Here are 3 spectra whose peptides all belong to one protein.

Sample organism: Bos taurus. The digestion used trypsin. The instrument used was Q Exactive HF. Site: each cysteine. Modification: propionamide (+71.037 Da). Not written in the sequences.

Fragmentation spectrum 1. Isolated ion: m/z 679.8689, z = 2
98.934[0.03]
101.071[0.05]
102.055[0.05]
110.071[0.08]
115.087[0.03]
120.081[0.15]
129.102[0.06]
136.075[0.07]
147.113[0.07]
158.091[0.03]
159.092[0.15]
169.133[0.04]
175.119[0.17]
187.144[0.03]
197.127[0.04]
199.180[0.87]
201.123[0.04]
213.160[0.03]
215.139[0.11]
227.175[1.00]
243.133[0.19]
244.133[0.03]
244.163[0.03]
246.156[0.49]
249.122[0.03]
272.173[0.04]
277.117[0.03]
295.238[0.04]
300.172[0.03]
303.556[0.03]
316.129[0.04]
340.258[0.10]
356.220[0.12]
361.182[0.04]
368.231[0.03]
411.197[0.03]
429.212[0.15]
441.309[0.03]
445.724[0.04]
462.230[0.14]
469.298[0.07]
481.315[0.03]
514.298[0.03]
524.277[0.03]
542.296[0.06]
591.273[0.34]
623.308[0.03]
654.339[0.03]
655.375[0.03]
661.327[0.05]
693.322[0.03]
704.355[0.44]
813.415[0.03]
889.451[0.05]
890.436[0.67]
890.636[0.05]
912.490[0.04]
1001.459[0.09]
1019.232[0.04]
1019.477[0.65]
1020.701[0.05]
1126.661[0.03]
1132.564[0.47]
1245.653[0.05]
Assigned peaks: b2 = 227.18 | a2 = 199.18 | y7 = 890.44 | y8 = 1019.48 | y2 = 246.16 | y9 = 1132.56 | y6 = 704.36 | y5 = 591.27 | internal IE = 243.13 | y1 = 175.12 | internal IEW = 429.21 | immonium W = 159.09 | y4 = 462.23 | internal LIE = 356.22 | internal IE-CO = 215.14 | b3 = 340.26 | y8-H2O = 1001.46 | b4 = 469.30 | internal LIEW = 542.30 | immonium E = 102.06 | y10 = 1245.65 | y3 = 361.18 | internal WL-CO = 272.17 | internal EW = 316.13 | y7++ = 445.72 | b5 = 655.38 | internal WL = 300.17 | a4 = 441.31 | y1-NH3 = 158.09
Top hit: ILIEWLETDAR, probability 99%

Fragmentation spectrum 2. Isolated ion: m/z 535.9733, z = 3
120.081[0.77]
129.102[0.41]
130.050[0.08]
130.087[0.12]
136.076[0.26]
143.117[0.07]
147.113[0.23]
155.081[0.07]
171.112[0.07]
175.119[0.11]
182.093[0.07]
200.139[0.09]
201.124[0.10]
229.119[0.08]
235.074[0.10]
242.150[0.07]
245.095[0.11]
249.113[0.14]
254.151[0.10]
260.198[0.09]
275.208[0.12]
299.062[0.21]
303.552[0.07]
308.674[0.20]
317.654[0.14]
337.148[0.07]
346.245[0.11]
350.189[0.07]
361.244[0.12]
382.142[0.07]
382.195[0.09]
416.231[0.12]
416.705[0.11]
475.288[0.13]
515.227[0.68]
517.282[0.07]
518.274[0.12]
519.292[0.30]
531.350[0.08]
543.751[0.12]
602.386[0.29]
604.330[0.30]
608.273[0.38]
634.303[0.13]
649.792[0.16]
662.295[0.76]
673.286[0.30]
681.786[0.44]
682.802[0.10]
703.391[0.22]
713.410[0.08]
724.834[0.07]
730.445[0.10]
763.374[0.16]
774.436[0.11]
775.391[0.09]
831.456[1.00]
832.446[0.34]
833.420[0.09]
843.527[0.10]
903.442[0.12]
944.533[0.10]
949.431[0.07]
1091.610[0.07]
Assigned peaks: y1-H2O = 129.10 | b4 = 519.29 | y6 = 602.39 | immonium Y = 136.08 | y1 = 147.11 | b5++ = 308.67 | b6 = 763.37 | y3 = 361.24 | y1-NH3 = 130.09 | y7 = 730.45 | y8 = 843.53 | y2 = 260.20 | b6++ = 382.20 | y5 = 531.35 | y7-NH3 = 713.41
Top hit: KINYPM[Oxidation]LQAAVTLK, probability 99%

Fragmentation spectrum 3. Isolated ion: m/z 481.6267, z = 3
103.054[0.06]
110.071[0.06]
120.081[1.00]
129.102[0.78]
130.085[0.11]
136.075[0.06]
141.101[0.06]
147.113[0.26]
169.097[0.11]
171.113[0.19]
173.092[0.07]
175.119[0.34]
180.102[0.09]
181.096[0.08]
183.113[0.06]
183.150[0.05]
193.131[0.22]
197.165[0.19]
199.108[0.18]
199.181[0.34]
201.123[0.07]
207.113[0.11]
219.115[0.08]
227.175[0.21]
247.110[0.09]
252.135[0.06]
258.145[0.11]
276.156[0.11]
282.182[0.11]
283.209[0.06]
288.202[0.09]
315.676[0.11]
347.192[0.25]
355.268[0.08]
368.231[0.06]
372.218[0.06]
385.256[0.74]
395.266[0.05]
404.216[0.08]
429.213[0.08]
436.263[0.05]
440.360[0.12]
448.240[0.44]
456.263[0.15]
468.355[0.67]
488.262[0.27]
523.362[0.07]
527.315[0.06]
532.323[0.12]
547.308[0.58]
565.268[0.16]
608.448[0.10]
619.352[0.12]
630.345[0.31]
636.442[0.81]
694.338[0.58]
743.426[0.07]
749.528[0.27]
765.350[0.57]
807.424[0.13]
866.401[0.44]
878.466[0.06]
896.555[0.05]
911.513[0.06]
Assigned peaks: b6 = 636.44 | y1-H2O = 129.10 | b4 = 468.36 | y5 = 547.31 | y6 = 694.34 | y4 = 448.24 | y6-CH4SO = 630.35 | b7 = 749.53 | y9++ = 488.26 | y1 = 147.11 | y3 = 347.19 | y9-CH4SO++ = 456.26 | y7 = 807.42 | a4 = 440.36 | y2 = 276.16 | y2-H2O = 258.15 | internal IPA = 282.18 | y1-NH3 = 130.09 | a6 = 608.45 | b3 = 355.27 | y7++ = 404.22 | internal PALM[Oxidation] = 429.21 | y7-CH4SO = 743.43 | b5++ = 283.21 | y9-CH4SO = 911.51 | y8 = 878.47 | y7-CH4SO++ = 372.22 | internal LIPA = 395.27 | b8 = 896.56
Top hit: KILIPALM[Oxidation]VTAEK, probability 99%

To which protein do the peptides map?
Epoxide hydrolase 2 (EPHX2, F6QS88).

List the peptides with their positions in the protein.
KINYPMLQAAVTLK (126-139), KILIPALMVTAEK (509-521), ILIEWLETDAR (563-573).

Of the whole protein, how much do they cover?
38 out of 581 residues (7%).